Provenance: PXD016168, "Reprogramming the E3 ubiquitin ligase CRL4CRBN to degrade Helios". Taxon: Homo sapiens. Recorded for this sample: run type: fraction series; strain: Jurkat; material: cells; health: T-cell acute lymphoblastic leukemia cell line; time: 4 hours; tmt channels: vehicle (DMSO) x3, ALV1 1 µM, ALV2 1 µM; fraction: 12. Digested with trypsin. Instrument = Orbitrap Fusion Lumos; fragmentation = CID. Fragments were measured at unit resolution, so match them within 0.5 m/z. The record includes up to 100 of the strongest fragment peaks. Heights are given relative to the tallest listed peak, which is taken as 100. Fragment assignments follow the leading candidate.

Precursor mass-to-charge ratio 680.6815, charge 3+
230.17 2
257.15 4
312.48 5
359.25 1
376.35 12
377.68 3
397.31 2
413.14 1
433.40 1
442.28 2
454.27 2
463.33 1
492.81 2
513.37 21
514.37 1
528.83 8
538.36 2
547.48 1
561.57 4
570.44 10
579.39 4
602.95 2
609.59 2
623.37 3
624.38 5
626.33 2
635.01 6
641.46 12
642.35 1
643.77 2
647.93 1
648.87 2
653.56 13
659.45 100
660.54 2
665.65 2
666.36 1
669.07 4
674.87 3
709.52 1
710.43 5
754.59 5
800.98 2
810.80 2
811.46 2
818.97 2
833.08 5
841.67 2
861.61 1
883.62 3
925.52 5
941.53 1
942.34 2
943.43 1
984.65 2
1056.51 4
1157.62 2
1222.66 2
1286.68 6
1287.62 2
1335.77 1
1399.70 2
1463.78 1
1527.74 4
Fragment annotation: y1 at 376.35, y2 at 513.37, y2²⁺ at 257.15, y3 at 641.46, y4 at 754.59, y5 at 883.62, y6 at 984.65, y12²⁺ at 841.67, y12³⁺ at 561.57, b4 at 710.43, b5 at 811.46, b6 at 925.52, b7 at 1056.51, b7²⁺ at 528.83, b8 at 1157.62, b8²⁺ at 579.39, b9 at 1286.68, b10 at 1399.70, b11 at 1527.74, y3-H2O at 623.37, y3-NH3 at 624.38, b6-H2O²⁺ at 454.27, b8-H2O²⁺ at 570.44, b9-H2O²⁺ at 635.01, prec-H2O³⁺ at 674.87, y2+i at 514.37, y3+i at 642.35, b9+i at 1287.62
Interpretation: [TMT6plex]-EM[Oxidation]GFTNMTEIQHK[TMT6plex] (confidence 99%)
Modified residues: a TMT 6/10/11-plex tag on the N-terminus, oxidation on M2 and a TMT 6/10/11-plex tag on K13
Theoretical neutral mass: 2039.0222 Da
Taxon: Homo sapiens
Observed mass: 2039.023 Da
Order not shown by the fragments: M2-F4